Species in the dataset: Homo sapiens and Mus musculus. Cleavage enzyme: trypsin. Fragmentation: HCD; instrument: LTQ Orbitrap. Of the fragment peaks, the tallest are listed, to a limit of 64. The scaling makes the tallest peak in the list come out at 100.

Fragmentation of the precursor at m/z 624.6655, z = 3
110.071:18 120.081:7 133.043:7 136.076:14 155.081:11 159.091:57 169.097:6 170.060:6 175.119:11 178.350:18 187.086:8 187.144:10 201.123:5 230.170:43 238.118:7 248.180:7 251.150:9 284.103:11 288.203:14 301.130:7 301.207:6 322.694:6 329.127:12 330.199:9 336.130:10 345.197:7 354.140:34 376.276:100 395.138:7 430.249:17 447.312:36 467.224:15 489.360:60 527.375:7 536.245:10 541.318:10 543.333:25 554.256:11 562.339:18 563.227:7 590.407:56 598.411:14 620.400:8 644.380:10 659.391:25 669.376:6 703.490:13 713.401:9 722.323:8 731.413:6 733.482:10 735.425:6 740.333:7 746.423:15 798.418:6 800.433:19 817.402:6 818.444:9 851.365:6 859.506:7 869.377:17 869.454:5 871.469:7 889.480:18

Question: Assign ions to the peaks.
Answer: {"Imm-H": 110.071, "Imm-W": 159.091, "internal-LS": 201.123, "cleaved tag": 230.170, "internal-HL": 251.150, "internal-WN": 301.130, "b3-H2O": 336.130, "b3": 354.140, "y1": 376.276, "b4": 467.224, "y2": 489.360, "b5-H2O": 536.245, "b5": 554.256, "y3": 590.407, "y4": 703.490, "b6-H2O": 722.323, "b6": 740.333, "b7-H2O": 851.365, "b7": 869.377}

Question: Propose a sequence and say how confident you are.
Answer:
1. TDHLSWEWNLTIK(tmt) (confident, 99%)